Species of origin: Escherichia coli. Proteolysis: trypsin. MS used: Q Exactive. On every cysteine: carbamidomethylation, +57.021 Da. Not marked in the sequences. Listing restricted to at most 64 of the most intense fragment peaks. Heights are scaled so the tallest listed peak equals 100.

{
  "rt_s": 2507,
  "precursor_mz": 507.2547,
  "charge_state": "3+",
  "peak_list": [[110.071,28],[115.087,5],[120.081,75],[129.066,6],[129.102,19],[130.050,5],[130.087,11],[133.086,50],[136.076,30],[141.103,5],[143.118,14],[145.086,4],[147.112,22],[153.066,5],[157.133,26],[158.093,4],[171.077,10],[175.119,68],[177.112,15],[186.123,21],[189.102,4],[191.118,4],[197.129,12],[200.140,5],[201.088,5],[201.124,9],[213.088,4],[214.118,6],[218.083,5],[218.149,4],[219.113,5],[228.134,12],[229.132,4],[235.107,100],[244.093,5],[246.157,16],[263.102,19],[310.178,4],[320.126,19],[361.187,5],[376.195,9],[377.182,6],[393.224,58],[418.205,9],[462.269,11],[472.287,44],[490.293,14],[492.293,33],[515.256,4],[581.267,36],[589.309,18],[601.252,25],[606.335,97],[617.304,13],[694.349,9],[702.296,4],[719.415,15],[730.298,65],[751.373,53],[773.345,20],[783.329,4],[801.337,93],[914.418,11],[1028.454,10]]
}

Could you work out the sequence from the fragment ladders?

The neutral mass is 1518.742 Da for the 3+ precursor at m/z 507.2547.

y ladder from the C-terminus, baseline water + proton = 19.018:
y1 175.119: +156.101 = R
y2 246.157: +71.038 = A
y3 393.224: +147.067 = F
y4 492.293: +99.069 = V
y5 606.335: +114.042 = N
y6 719.415: +113.080 = L/I
Gap between the last y ion and the whole peptide (MH+): 800.33 = unidentified residues

b ladder, read from the N-terminal end, beginning with a proton (1.007):
b? 601.252: +600.245 = unidentified residues
b? 730.298: +129.046 = E
b? 801.337: +71.039 = A
b? 914.418: +113.081 = L/I
b? 1028.454: +114.036 = N

These steps get as far as (600.245 Da)EALNVFAR, leaving the gaps open. L is written for L/I.

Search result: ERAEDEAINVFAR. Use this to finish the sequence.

The gap of 600.245 is ERAED, calculated 600.250.
Calculated mass 1518.743 Da; observed 1518.742 Da.

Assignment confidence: secure, 99%
Ion assignments: {"Imm-F": 120.081, "y1-NH3": 158.093, "y1": 175.119, "internal-NV-CO": 186.123, "internal-FA-CO": 191.118, "internal-IN-CO": 200.140, "internal-AE": 201.088, "internal-NV": 214.118, "internal-FA": 219.113, "internal-IN": 228.134, "y2-NH3": 229.132, "b4-NH3²⁺": 235.107, "y2": 246.157, "internal-NVF": 361.187, "y3-NH3": 376.195, "y3": 393.224, "y4": 492.293, "y5-NH3": 589.309, "b5": 601.252, "y5": 606.335, "y6": 719.415, "b6": 730.298, "a7": 773.345, "b7-H2O": 783.329, "b7": 801.337, "b8": 914.418, "b9": 1028.454}